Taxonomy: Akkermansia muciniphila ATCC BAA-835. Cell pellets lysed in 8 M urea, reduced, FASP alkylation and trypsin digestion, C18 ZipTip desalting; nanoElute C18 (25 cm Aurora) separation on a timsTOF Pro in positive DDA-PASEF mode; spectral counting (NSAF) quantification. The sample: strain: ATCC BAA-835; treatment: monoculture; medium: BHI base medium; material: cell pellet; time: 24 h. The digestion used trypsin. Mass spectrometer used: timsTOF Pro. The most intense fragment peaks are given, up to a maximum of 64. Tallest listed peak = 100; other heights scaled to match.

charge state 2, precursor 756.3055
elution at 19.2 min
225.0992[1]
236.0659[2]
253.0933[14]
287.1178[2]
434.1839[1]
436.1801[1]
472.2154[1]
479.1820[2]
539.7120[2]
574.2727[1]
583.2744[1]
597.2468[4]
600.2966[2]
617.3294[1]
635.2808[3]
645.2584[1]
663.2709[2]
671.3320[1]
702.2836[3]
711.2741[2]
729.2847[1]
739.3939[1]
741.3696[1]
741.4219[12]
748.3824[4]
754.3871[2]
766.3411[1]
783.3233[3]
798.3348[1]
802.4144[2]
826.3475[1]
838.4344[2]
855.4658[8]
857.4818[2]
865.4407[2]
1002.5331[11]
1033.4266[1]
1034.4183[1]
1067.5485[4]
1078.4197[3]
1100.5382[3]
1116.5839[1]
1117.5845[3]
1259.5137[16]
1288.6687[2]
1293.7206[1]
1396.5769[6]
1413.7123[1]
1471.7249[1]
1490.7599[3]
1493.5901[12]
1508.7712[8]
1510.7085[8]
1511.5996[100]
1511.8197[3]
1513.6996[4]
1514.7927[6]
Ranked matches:
1. DHPESYWYFMH - 99%
Modified residues: none | Mass error: -0.8 ppm | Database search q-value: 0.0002 | Protein: Glucosamine-6-phosphate deaminase (nagB, B2UN29) | Termini: one end was not made by the enzyme | Residues the ladder does not order: P3-E4, S5-Y6, M10-H11
Ion assignments:
y(2) 287.1178
y(3) 434.1839
y(4) 597.2468
y(5) 783.3233
y(7) 1033.4266
y(9) 1259.5137
y(10) 1396.5769
b(2) 253.0933
b(4) 479.1820
b(6) 729.2847
b(8) 1078.4197
b(8)++ 539.7120
b(6)-H2O 711.2741
a(2) 225.0992
parent 1511.5996
int. PESYW 663.2709